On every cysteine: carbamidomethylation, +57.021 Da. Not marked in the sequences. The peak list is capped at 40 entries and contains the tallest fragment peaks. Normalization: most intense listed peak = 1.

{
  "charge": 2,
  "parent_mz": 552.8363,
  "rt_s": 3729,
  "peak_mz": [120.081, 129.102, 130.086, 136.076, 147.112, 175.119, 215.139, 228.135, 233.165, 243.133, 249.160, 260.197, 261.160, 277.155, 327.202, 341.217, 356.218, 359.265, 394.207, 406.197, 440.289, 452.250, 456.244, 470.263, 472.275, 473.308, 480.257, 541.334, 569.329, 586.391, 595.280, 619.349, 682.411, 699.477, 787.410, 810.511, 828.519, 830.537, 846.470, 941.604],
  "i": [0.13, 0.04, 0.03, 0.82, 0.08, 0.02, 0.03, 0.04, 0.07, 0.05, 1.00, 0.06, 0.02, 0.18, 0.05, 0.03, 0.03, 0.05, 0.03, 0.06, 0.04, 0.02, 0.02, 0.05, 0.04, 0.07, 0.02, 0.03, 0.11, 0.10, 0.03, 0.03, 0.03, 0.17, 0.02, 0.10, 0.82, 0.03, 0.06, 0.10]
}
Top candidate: YIELLNVIK (firm, 99%)
Modifications: none
Explained intensity: 85%
Cleavages seen: 8 of 8
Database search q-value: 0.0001
Observed mass: 1103.658 Da
Residues the ladder does not order: none
Interpreted peaks:
- y(1)-H2O, 129.10
- y(1)-NH3, 130.09
- immonium Y, 136.08
- y(1), 147.11
- internal-IE-CO, 215.14
- internal-LN, 228.14
- internal-IE, 243.13
- a(2), 249.16
- y(2), 260.20
- b(2), 277.16
- internal-LNV, 327.20
- internal-LLN, 341.22
- internal-IEL, 356.22
- y(3), 359.27
- b(3), 406.20
- internal-LLNV, 440.29
- internal-ELLN, 470.26
- y(4), 473.31
- y(5), 586.39
- y(6), 699.48
- y(7)-H2O, 810.51
- y(7), 828.52
- y(8), 941.60

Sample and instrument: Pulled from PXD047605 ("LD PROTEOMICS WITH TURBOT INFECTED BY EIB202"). The sample is from Scophthalmus maximus. Sample conditions: material: liver lipid droplets; time: 48 hours post-injection; treatment: PBS injection (control). Enzyme: trypsin. Instrument: Q Exactive HF, HCD.